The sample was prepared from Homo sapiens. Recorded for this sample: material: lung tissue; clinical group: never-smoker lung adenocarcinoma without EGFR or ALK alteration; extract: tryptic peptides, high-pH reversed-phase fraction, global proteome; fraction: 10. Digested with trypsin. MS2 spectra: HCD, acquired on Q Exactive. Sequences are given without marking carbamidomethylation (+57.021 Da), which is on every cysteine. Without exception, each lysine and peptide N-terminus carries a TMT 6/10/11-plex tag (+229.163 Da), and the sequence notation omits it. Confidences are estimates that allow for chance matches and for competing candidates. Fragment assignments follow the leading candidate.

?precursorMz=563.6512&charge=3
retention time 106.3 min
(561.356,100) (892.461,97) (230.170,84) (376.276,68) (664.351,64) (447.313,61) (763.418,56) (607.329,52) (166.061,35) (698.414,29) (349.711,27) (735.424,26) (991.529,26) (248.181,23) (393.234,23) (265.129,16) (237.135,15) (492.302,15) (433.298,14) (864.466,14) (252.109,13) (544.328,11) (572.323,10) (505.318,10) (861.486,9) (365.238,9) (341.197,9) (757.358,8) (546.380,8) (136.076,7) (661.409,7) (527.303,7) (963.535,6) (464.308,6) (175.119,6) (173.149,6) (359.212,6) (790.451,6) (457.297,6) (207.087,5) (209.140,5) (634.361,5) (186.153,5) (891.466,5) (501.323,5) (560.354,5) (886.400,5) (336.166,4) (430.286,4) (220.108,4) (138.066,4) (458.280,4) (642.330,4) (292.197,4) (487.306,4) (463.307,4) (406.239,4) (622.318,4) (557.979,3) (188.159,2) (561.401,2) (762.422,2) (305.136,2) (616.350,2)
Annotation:
| m/z | ion |
|---|---|
| 376.276 | y1 +K |
| 447.313 | y2 +A |
| 561.356 | y3 +N |
| 698.414 | y4 +H |
| 349.711 | y4++ |
| 393.234 | b1 +Y |
| 492.302 | b2 +V |
| 607.329 | b3 +D |
| 664.351 | b4 +G |
| 763.418 | b5 +V |
| 892.461 | b6 +E |
| 991.529 | b7 +V |
| 430.286 | y2-NH3 |
| 544.328 | y3-NH3 |
| 341.197 | y4-NH3++ |
| 365.238 | a1 |
| 464.308 | a2 |
| 735.424 | a5 |
| 864.466 | a6 |
| 963.535 | a7 |
| 557.979 | parent-NH3+++ |
| 209.140 | int VH-CO |
| 237.135 | int VH |
| 252.109 | int HN |
| 136.076 | Imm-Y |
| 230.170 | tag ion |
Best match: YVDGVEVHNAK
Certainty: very high
Other possibilities: none
Molecular formula: C70[13C]8H123N17[15N]2O22
Calculated mass: 1687.9299 Da
Backbone bonds with an ion: 10 of 10
Precursor neutral mass: 1687.932 Da
Peptide ends: one end was not made by the enzyme
Order taken from the database: none